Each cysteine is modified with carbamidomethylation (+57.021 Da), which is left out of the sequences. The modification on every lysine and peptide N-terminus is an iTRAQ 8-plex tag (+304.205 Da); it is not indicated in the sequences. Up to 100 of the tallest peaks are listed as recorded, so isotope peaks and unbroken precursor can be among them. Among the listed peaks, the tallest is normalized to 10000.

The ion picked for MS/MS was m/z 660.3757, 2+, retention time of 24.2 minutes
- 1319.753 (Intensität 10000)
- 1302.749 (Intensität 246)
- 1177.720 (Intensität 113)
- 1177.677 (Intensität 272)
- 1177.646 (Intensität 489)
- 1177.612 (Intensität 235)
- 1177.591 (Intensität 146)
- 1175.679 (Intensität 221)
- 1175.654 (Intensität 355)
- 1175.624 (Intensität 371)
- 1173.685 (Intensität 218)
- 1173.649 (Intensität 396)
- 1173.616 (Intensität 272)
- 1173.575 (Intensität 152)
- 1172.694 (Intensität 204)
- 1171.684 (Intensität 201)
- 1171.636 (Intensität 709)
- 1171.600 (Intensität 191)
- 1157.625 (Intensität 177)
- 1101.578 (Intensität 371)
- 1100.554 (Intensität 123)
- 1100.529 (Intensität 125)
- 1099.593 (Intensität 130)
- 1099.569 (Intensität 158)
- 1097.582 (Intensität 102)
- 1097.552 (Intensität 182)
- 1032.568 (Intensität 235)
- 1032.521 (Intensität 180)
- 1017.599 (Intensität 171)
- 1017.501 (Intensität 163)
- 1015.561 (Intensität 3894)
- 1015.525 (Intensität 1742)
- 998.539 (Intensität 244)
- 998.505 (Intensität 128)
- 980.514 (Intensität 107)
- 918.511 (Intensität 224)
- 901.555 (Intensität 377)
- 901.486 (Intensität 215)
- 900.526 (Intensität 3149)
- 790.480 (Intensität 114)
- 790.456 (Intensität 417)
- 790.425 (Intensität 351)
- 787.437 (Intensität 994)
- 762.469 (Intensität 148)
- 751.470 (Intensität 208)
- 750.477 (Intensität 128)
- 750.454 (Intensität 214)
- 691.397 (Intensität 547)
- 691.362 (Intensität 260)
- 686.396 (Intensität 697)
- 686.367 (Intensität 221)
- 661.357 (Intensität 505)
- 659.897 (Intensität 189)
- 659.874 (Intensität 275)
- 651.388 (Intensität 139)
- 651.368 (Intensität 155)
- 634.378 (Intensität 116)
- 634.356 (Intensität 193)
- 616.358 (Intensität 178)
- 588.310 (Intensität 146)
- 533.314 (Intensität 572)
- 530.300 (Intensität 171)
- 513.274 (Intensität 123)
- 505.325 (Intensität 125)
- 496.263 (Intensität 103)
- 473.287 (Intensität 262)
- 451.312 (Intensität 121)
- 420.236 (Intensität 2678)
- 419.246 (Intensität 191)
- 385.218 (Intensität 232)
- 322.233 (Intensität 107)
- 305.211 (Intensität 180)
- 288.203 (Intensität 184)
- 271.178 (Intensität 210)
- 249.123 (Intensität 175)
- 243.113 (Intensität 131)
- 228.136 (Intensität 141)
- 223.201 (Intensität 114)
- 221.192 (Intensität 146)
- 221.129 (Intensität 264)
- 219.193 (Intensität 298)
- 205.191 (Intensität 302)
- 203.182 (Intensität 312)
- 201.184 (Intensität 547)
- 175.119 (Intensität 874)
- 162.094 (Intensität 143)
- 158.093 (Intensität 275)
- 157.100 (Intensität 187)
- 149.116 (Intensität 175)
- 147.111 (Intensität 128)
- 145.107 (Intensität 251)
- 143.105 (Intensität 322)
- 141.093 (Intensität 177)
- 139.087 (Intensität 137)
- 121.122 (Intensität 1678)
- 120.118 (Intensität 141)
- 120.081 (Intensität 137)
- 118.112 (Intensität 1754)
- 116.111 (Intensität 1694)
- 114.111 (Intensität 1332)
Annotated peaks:
1319.753	parent
900.526	y8
420.236	b1
118.112	reporter ion
1015.525	b7-NH3
116.111	reporter ion
121.122	reporter ion
114.111	reporter ion
787.437	y7
175.119	y1
686.396	y6
533.314	b2
691.397	b4
790.456	b5
158.093	y1-NH3
1032.568	b7
385.218	y3-NH3
918.511	b6
901.486	b6-NH3
271.178	y2-NH3
288.203	y2
305.211	tag ion
616.358	b3-H2O
530.300	y4
651.368	parent-H2O++
762.469	a5
120.118	reporter ion
505.325	a2
513.274	y4-NH3
634.378	b3
Call: DLTGVQNLR - secure, 99%
Formula: C49[13C]7H98N17[15N]O18 | Error: -10.8 ppm | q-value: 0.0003 | Neutral mass: 1318.737 Da | Residues the ladder does not order: none

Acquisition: The sample material stems from Felis catus. Sample conditions: time: 7 days post-infection. The peptides result from digestion with trypsin. The peptides were measured on TripleTOF 5600.